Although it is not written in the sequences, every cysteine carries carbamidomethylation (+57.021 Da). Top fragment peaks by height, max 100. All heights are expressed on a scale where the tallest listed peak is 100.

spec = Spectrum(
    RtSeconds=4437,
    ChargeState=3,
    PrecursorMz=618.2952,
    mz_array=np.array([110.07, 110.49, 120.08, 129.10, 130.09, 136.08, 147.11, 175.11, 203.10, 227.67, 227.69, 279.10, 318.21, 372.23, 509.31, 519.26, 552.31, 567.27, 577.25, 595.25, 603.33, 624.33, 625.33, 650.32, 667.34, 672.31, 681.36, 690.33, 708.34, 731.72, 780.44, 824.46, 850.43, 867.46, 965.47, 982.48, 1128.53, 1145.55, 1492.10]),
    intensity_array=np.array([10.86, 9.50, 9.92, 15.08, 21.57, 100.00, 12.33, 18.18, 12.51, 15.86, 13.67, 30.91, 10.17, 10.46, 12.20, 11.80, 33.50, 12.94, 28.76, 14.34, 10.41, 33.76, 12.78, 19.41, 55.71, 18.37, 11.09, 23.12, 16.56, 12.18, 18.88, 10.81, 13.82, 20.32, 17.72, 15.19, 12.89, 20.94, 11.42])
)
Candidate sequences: {"TTGFGMIYDSLDYAK[+43.0058]K": "fairly high"}
Monoisotopic mass: 1851.8713 Da; Precursor error: -4.1 ppm; Explained intensity: 73%; Cleavages seen: 10 of 15; Protein: Small ribosomal subunit protein eS24 (RPS24, P62847); Position in protein: 69-84; Protein's organism: Homo sapiens; Residues the ladder does not order: G3-M6, Y13-A14
Peaks accounted for: 147.11 is y1 +K, 318.21 is y2 +K[+43.0058], 552.31 is y4 +YA, 667.34 is y5 +D, 780.44 is y6 +L, 867.46 is y7 +S, 982.48 is y8 +D, 1145.55 is y9 +Y, 203.10 is b2 +TT, 595.25 is b6, 708.34 is b7 +I, 129.10 is y1-H2O, 130.09 is y1-NH3, 372.23 is y3-NH3, 650.32 is y5-NH3, 850.43 is y7-NH3, 965.47 is y8-NH3, 1128.53 is y9-NH3, 577.25 is b6-H2O, 690.33 is b7-H2O, 175.11 is a2, 279.10 is internal-YD, 120.08 is imm. F, 136.08 is imm. Y

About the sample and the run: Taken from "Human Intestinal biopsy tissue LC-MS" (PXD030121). In terms of species, the sample is from Homo sapiens. Recorded for this sample: material: colon biopsy tissue; clinical group: severe ulcerative colitis; treatment: none (no infliximab history). The sample was digested using trypsin. Acquisition details: instrument Orbitrap Exploris 480, fragmentation HCD.